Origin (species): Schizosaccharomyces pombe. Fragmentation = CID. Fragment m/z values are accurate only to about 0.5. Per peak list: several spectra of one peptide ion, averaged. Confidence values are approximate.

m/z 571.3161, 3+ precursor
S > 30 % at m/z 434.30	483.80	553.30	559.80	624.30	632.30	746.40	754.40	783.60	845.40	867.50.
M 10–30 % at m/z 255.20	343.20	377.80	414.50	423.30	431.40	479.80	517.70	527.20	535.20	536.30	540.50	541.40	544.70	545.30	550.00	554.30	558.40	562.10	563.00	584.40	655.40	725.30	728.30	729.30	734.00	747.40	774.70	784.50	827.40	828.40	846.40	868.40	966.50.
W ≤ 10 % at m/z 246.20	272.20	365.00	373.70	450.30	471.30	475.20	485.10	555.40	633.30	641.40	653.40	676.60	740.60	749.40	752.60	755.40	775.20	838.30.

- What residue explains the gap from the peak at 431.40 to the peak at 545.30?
  A residue mass of 114.04, that of asparagine (N), matches the observed gap of 113.90.

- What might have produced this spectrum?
  * DVKPTNVLVNSNGQVK: confident

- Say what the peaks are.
  y2+ (246.20), b3+ (343.20), y7++ (373.70), b7++ (377.80), y8++ or b4-NH3+ (423.30), y4+ (431.40), b8++ (434.30), y9++ (479.80), b9++ (483.80), y5+ (545.30), b11++ (584.40), y6+ (632.30), y6+ 13C (633.30), b12++ (641.40), b6+ (655.40), y7-NH3+ (729.30), b14++ (734.00), y14-H2O++ (740.60), y7+ (746.40), y7+ 13C (747.40), y14++ (749.40), b7+ (754.40), b7+ 13C (755.40), b15++ (783.60), y8+ (845.40), y8+ 13C (846.40), b8+ (867.50), b8+ 13C (868.40), b9+ (966.50)

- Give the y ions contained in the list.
  y2, y4, y5, y6, y7, y8, y9 and y14.

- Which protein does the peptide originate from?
  Protein kinase wis1 (wis1, P33886), residues 441 to 456.